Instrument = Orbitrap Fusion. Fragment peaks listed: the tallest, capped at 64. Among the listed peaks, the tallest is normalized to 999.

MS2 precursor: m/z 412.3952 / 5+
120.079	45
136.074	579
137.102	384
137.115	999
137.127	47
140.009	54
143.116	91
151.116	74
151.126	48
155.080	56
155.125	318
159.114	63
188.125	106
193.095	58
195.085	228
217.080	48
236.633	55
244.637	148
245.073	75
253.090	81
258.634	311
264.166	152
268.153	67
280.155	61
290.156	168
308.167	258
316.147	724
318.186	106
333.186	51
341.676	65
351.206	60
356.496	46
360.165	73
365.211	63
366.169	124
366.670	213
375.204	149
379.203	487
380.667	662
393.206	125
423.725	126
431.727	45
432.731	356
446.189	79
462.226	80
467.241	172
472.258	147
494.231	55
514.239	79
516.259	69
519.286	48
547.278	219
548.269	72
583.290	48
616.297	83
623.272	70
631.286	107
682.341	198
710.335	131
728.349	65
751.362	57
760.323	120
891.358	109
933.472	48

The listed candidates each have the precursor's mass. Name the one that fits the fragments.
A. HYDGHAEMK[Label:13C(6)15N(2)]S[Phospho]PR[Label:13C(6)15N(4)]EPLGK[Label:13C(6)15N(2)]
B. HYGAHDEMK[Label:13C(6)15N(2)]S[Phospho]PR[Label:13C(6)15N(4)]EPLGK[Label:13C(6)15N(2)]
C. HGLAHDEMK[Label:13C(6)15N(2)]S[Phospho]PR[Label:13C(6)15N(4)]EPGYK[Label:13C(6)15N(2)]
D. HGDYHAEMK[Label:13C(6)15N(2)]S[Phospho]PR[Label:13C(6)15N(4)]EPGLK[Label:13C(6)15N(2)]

Candidate C. Matches (b and y ions) = 3 for A, 2 for B, 18 for C and 2 for D.

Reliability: 99%
Peaks accounted for:
ion	m/z
immonium Y	136.074
y(1)-18	137.115
int(PG)	155.080
y(1)	155.125
b(2)	195.085
int(DE-28)	217.080
y(4)(2+)	236.633
int(DE)	245.073
int(HD)	253.090
b(5)(2+)	258.634
int(PR[Label:13C(6)15N(4)])	264.166
int(MK[Label:13C(6)15N(2)])	268.153
b(3)-18	290.156
b(3)	308.167
b(6)(2+)	316.147
y(2)	318.186
a(4)	351.206
y(3)	375.204
b(4)	379.203
b(7)(2+)	380.667
int(PR[Label:13C(6)15N(4)]E)	393.206
y(7)-18(2+)	423.725
y(7)(2+)	432.731
b(8)(2+)	446.189
y(8)-98(2+)	467.241
y(4)	472.258
b(9)(2+)	514.239
b(5)	516.259
int(PR[Label:13C(6)15N(4)]EPG)	547.278
y(5)-18	583.290
b(6)	631.286
int(PR[Label:13C(6)15N(4)]EPGY)	710.335
b(7)	760.323
b(8)	891.358
y(8)-98	933.472